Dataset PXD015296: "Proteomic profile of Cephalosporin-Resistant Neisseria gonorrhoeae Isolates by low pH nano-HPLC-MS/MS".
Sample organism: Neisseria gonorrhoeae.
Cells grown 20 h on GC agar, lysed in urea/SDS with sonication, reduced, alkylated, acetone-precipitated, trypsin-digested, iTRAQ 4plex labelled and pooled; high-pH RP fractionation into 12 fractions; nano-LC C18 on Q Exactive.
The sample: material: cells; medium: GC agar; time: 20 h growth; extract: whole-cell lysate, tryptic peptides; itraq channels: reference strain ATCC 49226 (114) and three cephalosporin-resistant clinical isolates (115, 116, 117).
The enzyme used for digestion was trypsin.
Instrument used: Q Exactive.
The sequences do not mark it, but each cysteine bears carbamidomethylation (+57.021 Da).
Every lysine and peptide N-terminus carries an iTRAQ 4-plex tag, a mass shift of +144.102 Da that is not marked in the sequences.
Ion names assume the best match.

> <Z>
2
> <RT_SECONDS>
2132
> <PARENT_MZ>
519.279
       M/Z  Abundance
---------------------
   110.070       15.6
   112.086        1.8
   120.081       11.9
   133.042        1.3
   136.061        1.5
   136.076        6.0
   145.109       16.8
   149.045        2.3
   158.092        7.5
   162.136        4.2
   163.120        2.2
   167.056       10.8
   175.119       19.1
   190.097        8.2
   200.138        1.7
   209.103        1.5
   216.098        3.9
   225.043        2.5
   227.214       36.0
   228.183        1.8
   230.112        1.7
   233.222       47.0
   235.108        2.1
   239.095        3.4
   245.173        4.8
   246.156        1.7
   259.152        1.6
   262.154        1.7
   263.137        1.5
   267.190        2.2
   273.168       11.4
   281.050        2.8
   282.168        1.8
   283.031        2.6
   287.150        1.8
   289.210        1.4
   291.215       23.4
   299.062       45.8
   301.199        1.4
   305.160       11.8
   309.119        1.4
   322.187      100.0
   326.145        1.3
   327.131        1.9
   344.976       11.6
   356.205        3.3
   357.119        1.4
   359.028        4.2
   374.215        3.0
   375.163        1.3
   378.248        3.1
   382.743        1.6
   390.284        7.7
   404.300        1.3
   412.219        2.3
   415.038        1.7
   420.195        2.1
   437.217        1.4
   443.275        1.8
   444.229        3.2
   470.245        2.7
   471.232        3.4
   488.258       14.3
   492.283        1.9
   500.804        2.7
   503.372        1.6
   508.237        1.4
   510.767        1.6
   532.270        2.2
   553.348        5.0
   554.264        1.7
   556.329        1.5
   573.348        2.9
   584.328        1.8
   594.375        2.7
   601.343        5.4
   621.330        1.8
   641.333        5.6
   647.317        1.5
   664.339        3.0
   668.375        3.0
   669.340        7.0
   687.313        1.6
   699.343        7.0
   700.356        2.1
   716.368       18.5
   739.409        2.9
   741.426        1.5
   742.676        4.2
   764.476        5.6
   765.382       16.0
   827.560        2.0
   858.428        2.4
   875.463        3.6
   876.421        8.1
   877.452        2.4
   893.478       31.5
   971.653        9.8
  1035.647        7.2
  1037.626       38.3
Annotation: y1 175.119, y2 322.187, y3 437.217, y5 664.339, y6 765.382, b1 273.168, b2 374.215, b3 488.258, b4 601.343, b5 716.368, y1-NH3 158.092, y2-NH3 305.160, y5-NH3 647.317, b2-H2O 356.205, b3-H2O 470.245, b3-NH3 471.232, b5-NH3 699.343, a1 245.173, a4 573.348, precursor-NH3++ 510.767, Imm-R-NH3 112.086, Imm-F 120.081, intact tag 145.109
Likeliest peptide: QTNIDFR - firm
Mods: only the fixed ones | Formula: C42[13C]3H72N13[15N]O14 | Share of listed intensity explained: 37% | Bonds covered: 6 of 6 | Taxon: Neisseria gonorrhoeae | Precursor neutral mass: 1036.543 Da